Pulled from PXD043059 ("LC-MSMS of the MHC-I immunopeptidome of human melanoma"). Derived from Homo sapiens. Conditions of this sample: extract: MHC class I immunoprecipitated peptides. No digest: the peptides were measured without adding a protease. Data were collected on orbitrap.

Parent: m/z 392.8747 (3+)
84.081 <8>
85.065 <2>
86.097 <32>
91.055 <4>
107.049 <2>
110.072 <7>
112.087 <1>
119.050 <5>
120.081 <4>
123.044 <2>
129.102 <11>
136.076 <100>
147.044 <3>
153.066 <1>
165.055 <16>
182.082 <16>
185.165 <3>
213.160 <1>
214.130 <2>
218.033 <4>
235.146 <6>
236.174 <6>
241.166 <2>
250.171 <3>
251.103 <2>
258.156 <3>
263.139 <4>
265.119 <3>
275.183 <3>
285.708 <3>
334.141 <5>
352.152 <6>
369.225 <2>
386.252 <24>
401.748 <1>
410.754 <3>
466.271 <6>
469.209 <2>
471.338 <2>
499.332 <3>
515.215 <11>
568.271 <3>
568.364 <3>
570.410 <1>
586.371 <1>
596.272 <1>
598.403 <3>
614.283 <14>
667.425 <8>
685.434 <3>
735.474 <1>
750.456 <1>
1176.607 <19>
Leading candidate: RTKIVYSM(ox)Y 0.90; RTKIVSYM(ox)Y 0.05
Formula: C53H85N13O15S; Calculated monoisotopic mass: 1175.6009 Da; Precursor mass error: +1.2 ppm; Cleavages seen: 5 of 8; Species: Homo sapiens; Observed mass: 1175.602 Da; Stretches of unproven order: R1-T2, Y6-M8
Fragment ions (best match): Imm-K-NH3 84.081; Imm-L/I 86.097; Imm-R-NH3 112.087; Imm-Y 136.076; y1 182.082; internal IV-CO 185.165; internal IV 213.160; internal VY-CO 235.146; b4-H2O(2+) 241.166; b4(2+) 250.171; internal YS 251.103; b2 258.156; internal VY 263.139; y2-CH4SO 265.119; y3-CH4SO 352.152; b3-NH3 369.225; b3 386.252; a4 471.338; b4 499.332; y4-CH4SO 515.215; a5 570.410; b5 598.403; y5-CH4SO 614.283; precursor 1176.607